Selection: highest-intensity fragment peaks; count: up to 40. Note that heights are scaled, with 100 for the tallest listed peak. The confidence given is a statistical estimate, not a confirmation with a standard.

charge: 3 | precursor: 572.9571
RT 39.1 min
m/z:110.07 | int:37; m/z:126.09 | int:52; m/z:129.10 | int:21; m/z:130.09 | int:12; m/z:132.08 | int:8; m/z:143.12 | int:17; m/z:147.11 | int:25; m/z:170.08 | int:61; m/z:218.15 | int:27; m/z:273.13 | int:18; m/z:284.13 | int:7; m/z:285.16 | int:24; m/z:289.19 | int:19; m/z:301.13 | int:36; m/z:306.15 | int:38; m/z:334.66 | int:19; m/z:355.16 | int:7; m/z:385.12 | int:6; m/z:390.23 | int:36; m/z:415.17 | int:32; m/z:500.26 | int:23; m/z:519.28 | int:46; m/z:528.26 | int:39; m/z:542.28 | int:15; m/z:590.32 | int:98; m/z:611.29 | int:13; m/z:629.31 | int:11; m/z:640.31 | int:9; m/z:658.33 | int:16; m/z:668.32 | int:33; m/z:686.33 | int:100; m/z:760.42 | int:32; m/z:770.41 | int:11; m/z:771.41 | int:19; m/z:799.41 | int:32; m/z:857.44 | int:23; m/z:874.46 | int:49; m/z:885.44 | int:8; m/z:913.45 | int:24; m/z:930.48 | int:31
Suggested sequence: HYGGLTGLNK(mal)AETAAK (99%)
Elemental formula: C74H117N21O26
Monoisotopic mass: 1715.8479 Da
Precursor error: +0.9 ppm
Bonds covered: 13 of 15
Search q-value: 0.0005
Assignments:
- b7, 686.33
- y6, 590.32
- y5, 519.28
- b5, 528.26
- b6-H2O++, 306.15
- immonium H, 110.07
- y4, 390.23
- b2, 301.13
- b7-H2O, 668.32
- b8, 799.41
- b4, 415.17
- y2, 218.15
- y1, 147.11
- b9, 913.45
- int GLN, 285.16
- a5, 500.26
- y1-H2O, 129.10
- a8, 771.41
- y3, 289.19
- b7-H2O++, 334.66
- a2, 273.13
- a7, 658.33
- b6-H2O, 611.29
- y1-NH3, 130.09
- b6, 629.31

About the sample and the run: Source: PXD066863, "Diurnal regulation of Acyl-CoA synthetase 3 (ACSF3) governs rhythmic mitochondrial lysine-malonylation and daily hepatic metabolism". The specimen is from Mus musculus. Experimental condition: material: liver; genotype: Acsf3 knockdown (sh-Acsf3); time: 21 hour; extract: anti-malonyl-lysine antibody enrichment; spike-in: heavy SILAC liver reference mix. Digestion was done with trypsin. Setup: Orbitrap Exploris 480, HCD.